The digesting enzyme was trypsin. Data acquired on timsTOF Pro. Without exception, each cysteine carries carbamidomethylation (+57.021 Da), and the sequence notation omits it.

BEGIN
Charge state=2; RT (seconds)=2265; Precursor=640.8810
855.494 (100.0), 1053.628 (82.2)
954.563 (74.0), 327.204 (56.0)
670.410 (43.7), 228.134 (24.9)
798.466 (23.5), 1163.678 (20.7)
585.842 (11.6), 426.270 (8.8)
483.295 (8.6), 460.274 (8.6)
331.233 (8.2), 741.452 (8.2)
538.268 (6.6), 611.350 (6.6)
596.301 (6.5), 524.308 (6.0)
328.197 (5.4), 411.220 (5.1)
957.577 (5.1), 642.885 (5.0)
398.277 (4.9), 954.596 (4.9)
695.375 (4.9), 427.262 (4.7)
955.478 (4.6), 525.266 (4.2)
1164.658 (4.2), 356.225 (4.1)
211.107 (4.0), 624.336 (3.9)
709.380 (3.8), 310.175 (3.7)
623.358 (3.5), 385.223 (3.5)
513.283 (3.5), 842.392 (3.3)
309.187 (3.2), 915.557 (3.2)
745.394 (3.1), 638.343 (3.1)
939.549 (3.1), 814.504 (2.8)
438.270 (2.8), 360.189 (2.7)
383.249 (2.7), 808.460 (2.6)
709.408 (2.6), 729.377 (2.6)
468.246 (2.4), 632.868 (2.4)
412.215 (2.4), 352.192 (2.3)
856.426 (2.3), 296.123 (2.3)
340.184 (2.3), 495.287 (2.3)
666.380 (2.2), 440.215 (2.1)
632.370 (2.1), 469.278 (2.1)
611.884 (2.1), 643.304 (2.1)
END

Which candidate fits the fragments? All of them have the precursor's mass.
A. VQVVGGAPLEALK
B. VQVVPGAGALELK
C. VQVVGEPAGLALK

Final answer: A, VQVVGGAPLEALK. Count of matched b and y ions: 13 for A, 6 for B and 10 for C.

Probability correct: 0.99
Fragment ions: b2-NH3 = 211.107, b2 = 228.134, b3-H2O = 309.187, b3-NH3 = 310.175, b3 = 327.204, y3 = 331.233, internal-PLE = 340.184, a4 = 398.277, internal-APLE = 411.220, b4 = 426.270, y4 = 460.274, y10-NH3^2+ = 469.278, b5 = 483.295, internal-PLEAL = 524.308, b7 = 611.350, precursor-NH3^2+ = 632.370, precursor-NH3^2+ 13C = 632.868, y6 = 670.410, y7 = 741.452, y8 = 798.466, y9 = 855.494, y10 = 954.563, y11 = 1053.628, y12-H2O = 1163.678, y12-NH3 = 1164.658